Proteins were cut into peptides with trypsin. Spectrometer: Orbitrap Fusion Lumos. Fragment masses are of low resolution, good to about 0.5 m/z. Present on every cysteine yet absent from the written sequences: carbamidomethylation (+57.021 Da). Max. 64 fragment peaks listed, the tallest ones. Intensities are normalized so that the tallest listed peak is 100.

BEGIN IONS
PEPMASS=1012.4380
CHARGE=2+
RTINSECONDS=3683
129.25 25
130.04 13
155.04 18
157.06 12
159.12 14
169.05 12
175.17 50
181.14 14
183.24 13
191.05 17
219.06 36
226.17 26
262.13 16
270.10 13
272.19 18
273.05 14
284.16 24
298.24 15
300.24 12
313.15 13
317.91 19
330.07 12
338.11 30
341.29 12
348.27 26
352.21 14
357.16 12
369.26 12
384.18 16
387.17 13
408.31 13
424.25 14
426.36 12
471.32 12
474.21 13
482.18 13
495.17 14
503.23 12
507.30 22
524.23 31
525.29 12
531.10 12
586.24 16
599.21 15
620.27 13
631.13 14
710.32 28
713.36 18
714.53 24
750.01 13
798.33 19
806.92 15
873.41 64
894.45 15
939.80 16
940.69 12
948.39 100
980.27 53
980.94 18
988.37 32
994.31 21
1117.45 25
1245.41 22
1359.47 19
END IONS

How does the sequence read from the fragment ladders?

The precursor appears at m/z 1012.4380 with charge 2+; its neutral mass is 2022.861 Da.

Starting from water plus a proton (19.018), the y series reads from the C-terminus:
y1 175.17: +156.15 = R
y2 338.11: +162.94 = Y
y3 524.23: +186.12 = W
y4 710.32: +186.09 = W
y5 873.41: +163.09 = Y
y6 988.37: +114.96 = D
y7 1117.45: +129.08 = E
y8 1245.41: +127.96 = K/Q
y9 1359.47: +114.06 = N
End of the y ladder to MH+: 664.40 = a gap that this step does not resolve

b series, N-terminal residue first, counted from a proton (1.007):
b2 219.06: +218.05 = a gap that may be A + F, or A + M(+15.99), or M + S (this step gives no order)
b4 495.17: +276.11 = a gap that may be E + F, or E + M(+15.99), or L/I + Y (this step gives no order)

Joining the ladders at b 495.17 and y 1359.47: 170.24 = a gap that may be A + V, or G + L/I (this step gives no order)

These steps get as far as <gap 218.05><gap 276.11><gap 170.24>N(K/Q)EDYWWYR, leaving the gaps open.

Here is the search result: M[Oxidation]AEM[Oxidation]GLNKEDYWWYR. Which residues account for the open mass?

M[Oxidation]A accounts for the 218.05 gap (calc. 218.073).
EM[Oxidation] accounts for the 276.11 gap (calc. 276.078).
GL accounts for the 170.24 gap (calc. 170.106).
Peptide mass: 2022.860 Da (calculated).

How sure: secure
Interpreted peaks:
- y1-H2O, 157.06
- imm W, 159.12
- y1, 175.17
- a2, 191.05
- b2, 219.06
- b3-H2O, 330.07
- y2, 338.11
- b4, 495.17
- y3, 524.23
- y3 M+1, 525.29
- y4, 710.32
- y5, 873.41
- y6, 988.37
- y7, 1117.45
- y8, 1245.41
- y9, 1359.47